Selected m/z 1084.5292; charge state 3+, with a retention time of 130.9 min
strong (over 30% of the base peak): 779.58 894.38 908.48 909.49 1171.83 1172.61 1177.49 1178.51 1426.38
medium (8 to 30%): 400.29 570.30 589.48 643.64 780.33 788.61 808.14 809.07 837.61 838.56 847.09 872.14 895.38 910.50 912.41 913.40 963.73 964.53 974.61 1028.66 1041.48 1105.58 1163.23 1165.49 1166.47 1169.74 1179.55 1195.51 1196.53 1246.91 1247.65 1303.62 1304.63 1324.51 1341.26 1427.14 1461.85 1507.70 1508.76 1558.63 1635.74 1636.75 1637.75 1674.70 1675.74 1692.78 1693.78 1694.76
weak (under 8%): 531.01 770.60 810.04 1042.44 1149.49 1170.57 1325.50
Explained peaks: 400.29 b2, 570.30 b4, 779.58 y17-H2O^2+, 780.33 b6, 788.61 y17^2+, 837.61 b7, 894.38 y10-H2O, 908.48 b8, 909.49 b8 13C, 912.41 y10, 913.40 y10 13C, 1041.48 y11, 1042.44 y11 13C, 1172.61 y25^2+, 1177.49 y13-H2O, 1178.51 y13-NH3, 1179.55 y13-NH3 13C, 1195.51 y13, 1196.53 y13 13C, 1247.65 b25^2+, 1324.51 y14, 1325.50 y14 13C, 1426.38 y31^2+, 1558.63 y17-NH3
Possible peptides:
- [TMT6plex]-GLP[Oxidation]GPP[Oxidation]GAPGPQGFQGPPGEPGEPGGSGPMGPR [35%]

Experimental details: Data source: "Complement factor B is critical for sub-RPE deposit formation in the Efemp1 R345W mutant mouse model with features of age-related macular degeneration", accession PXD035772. This one is from Mus musculus. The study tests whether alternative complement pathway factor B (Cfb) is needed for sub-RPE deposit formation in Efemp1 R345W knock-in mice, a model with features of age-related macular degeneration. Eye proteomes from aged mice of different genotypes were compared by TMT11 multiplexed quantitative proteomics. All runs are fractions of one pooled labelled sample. For digestion, trypsin was used. Instrument: Orbitrap Fusion Lumos (fragmentation by CID). Expect fragment mass errors of up to 0.5 m/z.